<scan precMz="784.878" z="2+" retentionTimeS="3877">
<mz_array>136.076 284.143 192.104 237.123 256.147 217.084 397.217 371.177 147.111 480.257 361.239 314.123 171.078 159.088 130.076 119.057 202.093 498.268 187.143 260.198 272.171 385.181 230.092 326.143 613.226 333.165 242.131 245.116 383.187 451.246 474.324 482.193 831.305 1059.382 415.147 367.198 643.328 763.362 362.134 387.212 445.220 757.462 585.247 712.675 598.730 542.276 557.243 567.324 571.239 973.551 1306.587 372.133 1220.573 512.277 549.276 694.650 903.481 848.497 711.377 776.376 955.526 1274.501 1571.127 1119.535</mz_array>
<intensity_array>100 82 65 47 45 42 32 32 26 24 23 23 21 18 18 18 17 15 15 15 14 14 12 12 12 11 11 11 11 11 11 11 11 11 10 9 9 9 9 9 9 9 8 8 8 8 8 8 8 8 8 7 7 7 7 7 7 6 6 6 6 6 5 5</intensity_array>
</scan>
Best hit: YTDTDESPWITIK 99%
Theoretical neutral mass: 1567.7406 Da | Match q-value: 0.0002 | Source protein: Polyphosphate kinase PPK2B (ppk2B, Q8NM65) | Residues: 248-260 | Order not fixed by the main ion series: Y1-D5, E6-S7, P8-W9
Fragment annotation: immonium Y 136.076, y1 147.111, a2 237.123, y2 260.198, y3 361.239, b3-H2O 362.134, y4 474.324, internal PWIT 498.268, y6 757.462, precursor-NH3++ 776.376, y8-H2O 955.526, y8 973.551

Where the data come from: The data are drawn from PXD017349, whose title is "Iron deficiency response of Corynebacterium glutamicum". Sample from Corynebacterium glutamicum ATCC 13032. Recorded for this sample: strain: ATCC 13032; genotype: wild type; material: cells; medium: glucose minimal medium; time: late exponential phase; treatment: regular iron; dose: 36 µM iron. Cleaved with trypsin. Mass spectrometer: TripleTOF 6600.